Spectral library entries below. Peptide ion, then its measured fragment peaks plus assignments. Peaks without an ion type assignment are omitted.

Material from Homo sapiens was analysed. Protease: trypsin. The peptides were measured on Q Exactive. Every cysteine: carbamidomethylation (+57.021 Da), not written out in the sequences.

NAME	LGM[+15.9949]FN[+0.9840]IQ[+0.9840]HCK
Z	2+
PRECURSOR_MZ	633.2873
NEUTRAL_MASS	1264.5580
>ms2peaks
307.143 100% y2; 444.202 81% y3; 801.357 77% y6; 948.423 76% y7; 147.112 53% y1
318.147 43% b3; 171.112 41% b2; 686.328 36% y5; 573.244 27% y4; 205.064 24% internal GM[+15.9949]
254.149 12% b3-CH4SO; 298.097 12% internal HC; 555.234 11% y4-H2O; 1088.483 6% y9-CH4SO; 143.118 5% a2
Est. probability: 99%